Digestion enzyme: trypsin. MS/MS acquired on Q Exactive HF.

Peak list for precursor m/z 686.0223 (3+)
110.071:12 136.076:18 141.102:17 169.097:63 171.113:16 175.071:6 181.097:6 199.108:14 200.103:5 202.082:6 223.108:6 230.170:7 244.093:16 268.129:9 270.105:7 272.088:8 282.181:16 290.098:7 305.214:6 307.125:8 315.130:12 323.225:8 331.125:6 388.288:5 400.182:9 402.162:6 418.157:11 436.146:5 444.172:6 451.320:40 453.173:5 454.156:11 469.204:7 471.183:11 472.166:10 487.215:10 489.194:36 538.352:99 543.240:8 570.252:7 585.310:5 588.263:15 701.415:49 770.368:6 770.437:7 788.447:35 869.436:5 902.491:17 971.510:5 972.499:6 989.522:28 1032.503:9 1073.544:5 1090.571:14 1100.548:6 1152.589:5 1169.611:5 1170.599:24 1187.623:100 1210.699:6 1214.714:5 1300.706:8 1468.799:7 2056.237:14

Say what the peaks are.
451.320 -> y1 +K(tmtpro), 538.352 -> y2 +S, 701.415 -> y3 +Y, 788.447 -> y4 +S, 902.491 -> y5 +N, 989.522 -> y6 +S, 1090.571 -> y7 +T, 1187.623 -> y8 +P, 1300.706 -> y9 +I, 1468.799 -> y11 +PA, 175.071 -> b2 +SS, 290.098 -> b3 +D, 418.157 -> b4 +Q, 489.194 -> b5 +A, 588.263 -> b6 +V, 869.436 -> b9 +PAI, 770.437 -> y4-H2O, 971.510 -> y6-H2O, 972.499 -> y6-NH3, 1073.544 -> y7-NH3, 1169.611 -> y8-H2O, 1170.599 -> y8-NH3, 585.310 -> y8-H2O++, 272.088 -> b3-H2O, 471.183 -> b5-H2O, 472.166 -> b5-NH3, 570.252 -> b6-H2O, 141.102 -> int(PA-CO), 169.097 -> int(PA), 171.113 -> int(AV), 181.097 -> int(PT-H2O), 199.108 -> int(PT), 200.103 -> int(QA), 202.082 -> int(SN), 244.093 -> int(DQ), 282.181 -> int(PAI), 315.130 -> int(DQA), 331.125 -> int(SDQ), 400.182 -> int(PTSN), 402.162 -> int(SDQA), 487.215 -> int(PTSNS), 136.076 -> imm(Y), 305.214 -> intact tag

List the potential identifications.
SSDQAVPAIPTSNSYSK(tmtpro)
Confidence: very strong, 99%
Also possible: n/a

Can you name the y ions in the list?
y1, y2, y3, y4, y5, y6, y7, y8, y9 and y11.

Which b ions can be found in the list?
b2, b3, b4, b5, b6 and b9.